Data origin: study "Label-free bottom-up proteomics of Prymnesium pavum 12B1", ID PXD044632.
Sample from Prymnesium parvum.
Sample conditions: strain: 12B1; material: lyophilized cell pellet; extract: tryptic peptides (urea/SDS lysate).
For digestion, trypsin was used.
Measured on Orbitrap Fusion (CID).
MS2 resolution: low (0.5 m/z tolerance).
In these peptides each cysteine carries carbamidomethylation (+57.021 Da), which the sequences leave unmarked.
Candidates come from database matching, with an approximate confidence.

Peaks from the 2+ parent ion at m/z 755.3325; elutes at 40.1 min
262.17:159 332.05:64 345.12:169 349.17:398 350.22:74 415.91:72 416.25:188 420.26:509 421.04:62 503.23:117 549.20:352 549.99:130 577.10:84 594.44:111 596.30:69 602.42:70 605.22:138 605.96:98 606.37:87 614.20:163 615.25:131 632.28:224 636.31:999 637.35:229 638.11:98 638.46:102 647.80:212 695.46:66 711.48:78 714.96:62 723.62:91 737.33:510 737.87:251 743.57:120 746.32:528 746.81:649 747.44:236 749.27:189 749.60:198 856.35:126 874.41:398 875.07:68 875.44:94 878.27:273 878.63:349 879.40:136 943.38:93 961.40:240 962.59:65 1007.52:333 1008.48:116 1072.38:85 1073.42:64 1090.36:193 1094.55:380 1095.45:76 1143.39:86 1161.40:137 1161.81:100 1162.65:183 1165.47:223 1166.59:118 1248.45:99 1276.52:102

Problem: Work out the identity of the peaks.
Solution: 262.17: y2 +SR; 349.17: y3 +S; 420.26: y4 +A; 549.20: y5 +E; 636.31: y6 +S; 749.27: y7 +L; 878.63: y8 +E; 1007.52: y9 +E; 1094.55: y10 +S; 1165.47: y11 +A; 345.12: b3 +SEQ; 416.25: b4 +A; 503.23: b5 +S; 632.28: b6 +E; 874.41: b8 +EL; 961.40: b9 +S; 1090.36: b10 +E; 1161.40: b11 +A; 1248.45: b12 +S; 332.05: y3-17; 614.20: b6-18; 856.35: b8-18; 943.38: b9-18; 1072.38: b10-18; 746.81: precursor-18(2+); 350.22: y3 13C; 637.35: y6 13C; 962.59: b9 13C; 1008.48: y9 13C; 1095.45: y10 13C; 1166.59: y11 13C

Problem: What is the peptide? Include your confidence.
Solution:
#1 SEQASEELSEASSR	high, 99%